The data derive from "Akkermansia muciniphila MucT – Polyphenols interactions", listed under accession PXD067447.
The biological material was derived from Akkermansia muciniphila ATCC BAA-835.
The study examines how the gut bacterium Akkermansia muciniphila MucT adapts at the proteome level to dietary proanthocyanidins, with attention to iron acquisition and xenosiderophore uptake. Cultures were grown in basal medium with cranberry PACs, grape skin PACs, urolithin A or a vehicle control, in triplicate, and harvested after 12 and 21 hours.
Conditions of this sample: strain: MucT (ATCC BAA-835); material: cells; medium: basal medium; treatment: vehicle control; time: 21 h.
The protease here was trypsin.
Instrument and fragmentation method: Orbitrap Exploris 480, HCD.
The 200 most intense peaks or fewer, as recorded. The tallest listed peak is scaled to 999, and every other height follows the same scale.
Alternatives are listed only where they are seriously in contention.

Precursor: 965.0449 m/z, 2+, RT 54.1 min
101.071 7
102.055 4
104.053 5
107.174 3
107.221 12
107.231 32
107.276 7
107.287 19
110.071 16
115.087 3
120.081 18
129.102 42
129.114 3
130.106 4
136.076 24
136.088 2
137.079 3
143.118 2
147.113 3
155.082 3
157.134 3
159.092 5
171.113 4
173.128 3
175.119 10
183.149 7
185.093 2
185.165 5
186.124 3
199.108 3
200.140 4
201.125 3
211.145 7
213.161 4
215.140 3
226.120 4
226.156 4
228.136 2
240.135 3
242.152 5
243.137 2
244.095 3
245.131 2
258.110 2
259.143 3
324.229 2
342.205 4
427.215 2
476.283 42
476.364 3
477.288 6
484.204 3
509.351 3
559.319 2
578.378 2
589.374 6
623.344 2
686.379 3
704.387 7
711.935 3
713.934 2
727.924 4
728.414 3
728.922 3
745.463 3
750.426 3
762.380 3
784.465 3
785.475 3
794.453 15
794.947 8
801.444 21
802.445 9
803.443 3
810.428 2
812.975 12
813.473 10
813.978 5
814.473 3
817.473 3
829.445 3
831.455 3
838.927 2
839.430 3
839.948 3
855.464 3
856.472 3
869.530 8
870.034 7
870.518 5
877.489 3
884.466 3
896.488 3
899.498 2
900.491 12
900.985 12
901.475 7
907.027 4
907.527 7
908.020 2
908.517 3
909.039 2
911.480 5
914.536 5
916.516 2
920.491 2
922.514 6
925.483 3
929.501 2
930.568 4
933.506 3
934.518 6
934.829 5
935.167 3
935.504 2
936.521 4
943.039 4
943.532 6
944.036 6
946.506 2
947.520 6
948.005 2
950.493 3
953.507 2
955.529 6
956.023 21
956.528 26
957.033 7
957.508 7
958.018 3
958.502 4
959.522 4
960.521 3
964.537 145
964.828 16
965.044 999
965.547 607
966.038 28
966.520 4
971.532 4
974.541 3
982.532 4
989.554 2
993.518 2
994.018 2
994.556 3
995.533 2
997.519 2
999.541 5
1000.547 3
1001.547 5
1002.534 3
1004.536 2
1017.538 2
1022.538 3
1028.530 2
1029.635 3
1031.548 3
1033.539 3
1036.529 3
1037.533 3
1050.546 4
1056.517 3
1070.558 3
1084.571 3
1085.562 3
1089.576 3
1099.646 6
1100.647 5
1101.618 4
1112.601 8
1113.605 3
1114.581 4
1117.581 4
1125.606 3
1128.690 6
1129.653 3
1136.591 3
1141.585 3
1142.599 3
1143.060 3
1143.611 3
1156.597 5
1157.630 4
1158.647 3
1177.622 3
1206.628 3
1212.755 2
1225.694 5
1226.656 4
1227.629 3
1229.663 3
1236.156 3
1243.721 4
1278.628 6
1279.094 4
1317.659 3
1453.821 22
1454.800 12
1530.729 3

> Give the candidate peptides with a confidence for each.
LVEMGRDVVILLDSLTR
ID confidence: almost certain

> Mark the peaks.
965.04 precursor^2
965.55 precursor^2 13C
476.28 y_4
956.53 precursor-18^2 13C
1453.82 b_13
956.02 precursor-18^2
794.45 y_14^2
175.12 y_1
1112.60 b_10
957.03 precursor-18^2 13C2
704.39 y_6
477.29 y_4 13C
1128.69 y_10
104.05 imm M
999.54 b_9
1225.69 b_11
185.17 a_2
930.57 y_8
1243.72 y_11
213.16 b_2
342.21 b_3
971.53 a_9
102.06 imm E
908.52 y_16^2
817.47 y_7
686.38 y_6-18
259.14 y_2-17
129.11 imm R
1029.64 y_9
1000.55 b_9 13C
1113.61 b_10 13C
899.50 y_16-18^2

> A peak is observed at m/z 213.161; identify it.
The peak at m/z 213.161 belongs to b_2, i.e. the first 2 residues (LV), charge 1+.